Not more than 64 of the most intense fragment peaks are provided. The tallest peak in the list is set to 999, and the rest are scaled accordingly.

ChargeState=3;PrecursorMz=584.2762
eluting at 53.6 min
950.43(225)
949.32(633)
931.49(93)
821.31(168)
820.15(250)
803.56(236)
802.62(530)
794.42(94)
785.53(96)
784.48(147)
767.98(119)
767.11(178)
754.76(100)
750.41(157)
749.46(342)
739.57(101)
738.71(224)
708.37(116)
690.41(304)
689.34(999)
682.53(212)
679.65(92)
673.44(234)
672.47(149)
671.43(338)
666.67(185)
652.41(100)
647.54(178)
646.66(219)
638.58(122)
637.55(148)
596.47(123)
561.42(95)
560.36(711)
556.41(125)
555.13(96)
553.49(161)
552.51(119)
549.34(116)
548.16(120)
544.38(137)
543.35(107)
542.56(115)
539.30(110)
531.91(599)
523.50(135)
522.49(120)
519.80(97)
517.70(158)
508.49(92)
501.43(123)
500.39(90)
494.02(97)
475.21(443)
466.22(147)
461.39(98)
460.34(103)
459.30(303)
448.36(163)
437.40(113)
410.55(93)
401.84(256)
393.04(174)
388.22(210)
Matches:
1) YAHMDMAELETALQK | 0.99
Modifications: none; Source protein: 2-amino-3-ketobutyrate coenzyme A ligase, mitochondrial (TCDM_09537, V5BEA8); Residues: 162-176; Order not shown by the fragments: Y1-A7, L13-K15
Marked peaks:
mz,ion
388.22,y3
401.84,y7(2+) or b7-18(2+)
459.30,y4
460.34,y4+i
466.22,y8(2+) or b8-18(2+)
475.21,b8(2+)
531.91,b9(2+)
560.36,y5
561.42,y5+i
596.47,b10(2+)
682.53,b12(2+)
689.34,y6
802.62,b14(2+) or y7
931.49,y8
949.32,b8
950.43,b8+i

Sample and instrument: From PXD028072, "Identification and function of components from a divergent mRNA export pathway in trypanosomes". In terms of species, the sample is from Trypanosoma cruzi Dm28c. Sample details: strain: Dm28c; treatment: pull-down bait TcSub2. Proteolysis: trypsin. Instrument of acquisition: LTQ Orbitrap XL ETD. Expect fragment mass errors of up to 0.5 m/z.